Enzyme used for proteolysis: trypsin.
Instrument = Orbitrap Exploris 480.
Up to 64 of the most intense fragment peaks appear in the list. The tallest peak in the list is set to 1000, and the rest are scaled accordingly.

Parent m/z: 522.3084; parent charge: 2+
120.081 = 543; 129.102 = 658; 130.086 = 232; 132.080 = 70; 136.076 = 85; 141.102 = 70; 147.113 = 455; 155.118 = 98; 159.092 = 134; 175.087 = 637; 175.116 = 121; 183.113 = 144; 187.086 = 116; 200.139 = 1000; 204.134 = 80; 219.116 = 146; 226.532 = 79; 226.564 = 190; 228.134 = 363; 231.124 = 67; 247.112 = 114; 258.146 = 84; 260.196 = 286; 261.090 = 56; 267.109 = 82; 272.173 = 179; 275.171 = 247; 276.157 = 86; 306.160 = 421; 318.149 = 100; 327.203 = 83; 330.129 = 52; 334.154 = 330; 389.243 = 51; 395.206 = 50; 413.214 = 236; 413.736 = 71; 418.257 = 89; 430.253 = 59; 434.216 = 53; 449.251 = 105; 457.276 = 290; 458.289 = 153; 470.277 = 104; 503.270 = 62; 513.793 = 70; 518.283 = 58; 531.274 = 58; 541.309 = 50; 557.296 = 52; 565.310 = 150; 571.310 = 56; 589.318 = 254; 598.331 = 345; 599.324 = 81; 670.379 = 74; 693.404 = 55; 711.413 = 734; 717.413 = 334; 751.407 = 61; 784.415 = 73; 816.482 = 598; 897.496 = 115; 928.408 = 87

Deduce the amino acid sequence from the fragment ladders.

Precursor m/z = 522.3084, charge = 2+, neutral mass = 1042.602 Da.

Reading from the C-terminal end, the y series starts at water plus a proton (19.018):
y1 147.113: +128.095 = K
y2 260.196: +113.083 = L/I
y3 389.243: +129.047 = E
y4 518.283: +129.040 = E
y5 589.318: +71.035 = A
y6 717.413: +128.095 = K
y7 816.482: +99.069 = V
Last y -> MH+ (whole peptide): 227.13 = maybe A + R, or L/I + N, or Q + V; order not shown

Start at 1.007 (a proton) and follow the b series from the N-terminus:
b2 228.134: +227.127 = maybe A + R, or L/I + N, or Q + V; order not shown
b3 327.203: +99.069 = V
b(n) 784.415: +457.212 = an unresolved gap
b(n) 897.496: +113.081 = L/I
Remainder from the last b ion to MH+ minus water: 128.10 = K

These singly charged ions give only part of the sequence: {227.127}VKAEELK. Mass does not tell L from I, so L stands for either.

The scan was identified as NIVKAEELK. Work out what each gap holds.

The gap of 227.127 is NI, calculated 227.127.
Peptide mass: 1042.602 Da (calculated).

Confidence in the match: 99%
Ion assignments:
147.113 y1
260.196 y2
389.243 y3
518.283 y4
589.318 y5
717.413 y6
816.482 y7
228.134 b2
327.203 b3
784.415 b7
897.496 b8
449.251 b8^2
129.102 y1-18
130.086 y1-17
571.310 y5-18
200.139 a2
513.793 precursor-17^2
330.129 internal-AEE